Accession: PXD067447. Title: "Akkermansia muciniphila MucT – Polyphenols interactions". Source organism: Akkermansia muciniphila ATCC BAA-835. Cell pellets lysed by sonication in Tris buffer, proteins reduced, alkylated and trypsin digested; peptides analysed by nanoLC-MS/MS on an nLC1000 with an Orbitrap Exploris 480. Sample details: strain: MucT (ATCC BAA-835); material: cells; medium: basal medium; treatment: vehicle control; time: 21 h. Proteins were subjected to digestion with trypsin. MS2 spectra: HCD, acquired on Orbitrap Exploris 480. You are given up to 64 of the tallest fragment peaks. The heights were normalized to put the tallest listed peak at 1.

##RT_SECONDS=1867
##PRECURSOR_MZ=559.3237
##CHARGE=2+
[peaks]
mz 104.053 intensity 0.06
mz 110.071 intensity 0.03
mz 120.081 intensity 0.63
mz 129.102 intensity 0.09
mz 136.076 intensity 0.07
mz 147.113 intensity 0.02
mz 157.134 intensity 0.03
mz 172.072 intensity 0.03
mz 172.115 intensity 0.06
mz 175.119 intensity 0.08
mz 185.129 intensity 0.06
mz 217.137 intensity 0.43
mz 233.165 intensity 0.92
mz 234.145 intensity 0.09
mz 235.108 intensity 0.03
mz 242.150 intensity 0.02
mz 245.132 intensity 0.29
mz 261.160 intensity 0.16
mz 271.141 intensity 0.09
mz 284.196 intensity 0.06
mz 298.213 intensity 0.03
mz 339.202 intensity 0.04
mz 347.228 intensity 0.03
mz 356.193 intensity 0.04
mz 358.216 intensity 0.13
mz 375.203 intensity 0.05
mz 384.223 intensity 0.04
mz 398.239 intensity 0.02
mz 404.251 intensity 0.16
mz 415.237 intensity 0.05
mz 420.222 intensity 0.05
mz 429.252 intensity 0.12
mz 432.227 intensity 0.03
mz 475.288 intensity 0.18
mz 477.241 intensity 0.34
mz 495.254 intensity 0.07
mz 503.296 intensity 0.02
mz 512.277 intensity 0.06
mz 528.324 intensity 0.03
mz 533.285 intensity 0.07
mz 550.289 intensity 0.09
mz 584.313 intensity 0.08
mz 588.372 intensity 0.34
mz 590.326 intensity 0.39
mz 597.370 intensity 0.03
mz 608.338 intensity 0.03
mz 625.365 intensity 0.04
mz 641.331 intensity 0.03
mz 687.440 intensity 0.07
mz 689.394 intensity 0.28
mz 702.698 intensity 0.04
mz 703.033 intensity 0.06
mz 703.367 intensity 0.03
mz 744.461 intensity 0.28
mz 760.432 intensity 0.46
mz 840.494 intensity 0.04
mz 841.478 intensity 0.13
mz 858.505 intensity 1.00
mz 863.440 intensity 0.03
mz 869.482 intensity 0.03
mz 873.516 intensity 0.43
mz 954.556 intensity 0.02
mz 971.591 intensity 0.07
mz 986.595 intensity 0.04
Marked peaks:
y1: 175.119
y4: 420.222
y5: 477.241
y6: 590.326
y7: 689.394
y8: 760.432
y9: 873.516
y10: 986.595
b2: 245.132
b3: 358.216
b4: 429.252
b5: 528.324
a2: 217.137
internal IAV: 284.196
internal IIA: 298.213
M immonium: 104.053
Putative peptide: MIIAVLGSASR
Estimated probability: 99%
PTMs: none
Intensity explained: 37%
Bonds covered: 8 of 10
Protein match: Peptidase S11 D-alanyl-D-alanine carboxypeptidase 1 (Amuc_1480, B2UL29)
Organism: Akkermansia muciniphila